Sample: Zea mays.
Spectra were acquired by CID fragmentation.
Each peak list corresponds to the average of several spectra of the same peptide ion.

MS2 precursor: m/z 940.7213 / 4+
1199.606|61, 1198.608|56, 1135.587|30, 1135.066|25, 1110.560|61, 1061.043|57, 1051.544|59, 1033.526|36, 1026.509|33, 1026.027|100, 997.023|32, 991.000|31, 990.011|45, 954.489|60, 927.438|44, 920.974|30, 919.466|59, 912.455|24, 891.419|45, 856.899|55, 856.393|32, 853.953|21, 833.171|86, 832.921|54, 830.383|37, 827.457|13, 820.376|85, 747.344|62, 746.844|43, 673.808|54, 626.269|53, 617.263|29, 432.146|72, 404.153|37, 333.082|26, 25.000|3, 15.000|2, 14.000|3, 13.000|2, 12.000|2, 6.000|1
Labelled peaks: b15^2 820.376, b4 432.146, b14^2 M+1 747.344, y16^2 954.489, y19^2 1061.043, y22^2 1198.608, b12-H2O^2 673.808, b11^2 626.269, y17^2 990.011, b17^2 891.419, b14^2 746.844, a4 404.153, b11-H2O^2 617.263, b3 333.082
Rank 1: DC(cam)GVPHVTFHTIGAFAAAAMVALHLYRPEVHTDR
P(correct): 0.60
Competing matches: something unlisted [0.40]